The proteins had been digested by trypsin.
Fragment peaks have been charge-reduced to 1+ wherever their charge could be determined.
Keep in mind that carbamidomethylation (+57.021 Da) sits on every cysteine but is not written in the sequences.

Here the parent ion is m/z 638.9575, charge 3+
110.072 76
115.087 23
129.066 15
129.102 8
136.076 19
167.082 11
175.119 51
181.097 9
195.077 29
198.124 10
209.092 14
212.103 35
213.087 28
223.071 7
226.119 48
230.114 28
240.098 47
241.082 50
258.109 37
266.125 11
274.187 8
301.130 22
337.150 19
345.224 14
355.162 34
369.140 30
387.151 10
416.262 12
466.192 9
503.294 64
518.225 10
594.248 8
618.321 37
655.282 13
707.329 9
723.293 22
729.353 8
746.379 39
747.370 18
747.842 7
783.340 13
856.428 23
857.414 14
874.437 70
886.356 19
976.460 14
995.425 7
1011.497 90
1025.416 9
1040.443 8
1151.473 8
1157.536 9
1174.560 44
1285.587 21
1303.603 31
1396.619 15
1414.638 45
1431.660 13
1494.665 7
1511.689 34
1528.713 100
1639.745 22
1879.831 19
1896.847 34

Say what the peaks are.
y1 +R 175.119
y2 +V 274.187
y3 +A 345.224
y4 +A 416.262
y5 +S 503.294
y6 +D 618.321
y7 +Q 746.379
y8 +Q 874.437
y9 +H 1011.497
y10 +Y 1174.560
y11 +E 1303.603
y12 +Q 1431.660
y13 +P 1528.713
b2 +QE 258.109
b3 +E 387.151
y7-NH3 729.353
y8-H2O 856.428
y8-NH3 857.414
y10-NH3 1157.536
y11-H2O 1285.587
y12-NH3 1414.638
y12-H2O^2 707.329
y13-NH3 1511.689
y14-H2O 1639.745
b2-H2O 240.098
b2-NH3 241.082
b3-H2O 369.140
b4-H2O 466.192
b5-H2O 594.248
b6-H2O 723.293
b7-H2O 886.356
b9-H2O 1151.473
a2 230.114
internal PQ-CO 198.124
internal PQ 226.119
internal HQ 266.125
internal YH 301.130
internal EPQ-H2O 337.150
internal EPQ 355.162
internal PQEY 518.225
internal PQEYH 655.282
internal PQEYHQ 783.340
imm H 110.072
imm Y 136.076

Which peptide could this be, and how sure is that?
QEEPQEYHQQDSAAVR
Est. probability: 0.99

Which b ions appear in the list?
b2 and b3.

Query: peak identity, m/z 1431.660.
mz=1431.660; ion=y12; description=the last 12 residues (QEYHQQDSAAVR), charge 1+

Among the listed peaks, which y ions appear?
y1, y2, y3, y4, y5, y6, y7, y8, y9, y10, y11, y12 and y13.

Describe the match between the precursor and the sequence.
Calculation gives m/z 638.9574, hence an error of +0.2 ppm.